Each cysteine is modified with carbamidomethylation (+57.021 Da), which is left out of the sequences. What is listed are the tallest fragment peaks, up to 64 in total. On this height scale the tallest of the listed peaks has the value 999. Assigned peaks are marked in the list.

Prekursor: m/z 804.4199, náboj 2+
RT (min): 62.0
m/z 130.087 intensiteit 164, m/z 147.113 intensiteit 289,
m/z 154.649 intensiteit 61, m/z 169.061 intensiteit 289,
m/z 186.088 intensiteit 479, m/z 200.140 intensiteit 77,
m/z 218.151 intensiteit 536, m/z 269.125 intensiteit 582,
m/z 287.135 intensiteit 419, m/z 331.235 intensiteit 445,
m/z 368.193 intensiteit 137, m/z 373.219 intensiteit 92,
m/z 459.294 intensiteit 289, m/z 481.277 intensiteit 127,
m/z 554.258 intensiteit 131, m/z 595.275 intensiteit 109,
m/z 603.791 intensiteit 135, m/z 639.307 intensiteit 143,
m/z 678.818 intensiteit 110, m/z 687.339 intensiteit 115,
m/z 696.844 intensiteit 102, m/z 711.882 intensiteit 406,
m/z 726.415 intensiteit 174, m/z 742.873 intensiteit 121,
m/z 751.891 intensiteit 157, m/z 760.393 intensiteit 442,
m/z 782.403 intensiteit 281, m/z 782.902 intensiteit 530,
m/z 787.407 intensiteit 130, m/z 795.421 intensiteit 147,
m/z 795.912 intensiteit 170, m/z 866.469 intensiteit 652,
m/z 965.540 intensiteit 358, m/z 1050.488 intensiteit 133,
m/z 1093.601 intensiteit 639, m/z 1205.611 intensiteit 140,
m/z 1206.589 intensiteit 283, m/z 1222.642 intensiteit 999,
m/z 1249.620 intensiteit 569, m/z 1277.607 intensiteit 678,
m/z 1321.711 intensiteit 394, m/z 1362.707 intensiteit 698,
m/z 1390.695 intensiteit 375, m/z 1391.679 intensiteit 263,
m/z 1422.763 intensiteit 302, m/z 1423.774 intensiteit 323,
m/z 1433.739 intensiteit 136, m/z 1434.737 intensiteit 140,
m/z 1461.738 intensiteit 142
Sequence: no peptide assigned

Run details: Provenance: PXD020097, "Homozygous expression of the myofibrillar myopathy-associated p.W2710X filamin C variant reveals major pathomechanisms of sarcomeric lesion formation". Derived from Mus musculus. Experimental condition: material: soleus muscle fiber sarcoplasm, laser-microdissected; extract: tryptic digest. Proteins were cut into peptides with trypsin. Data acquired on Q Exactive.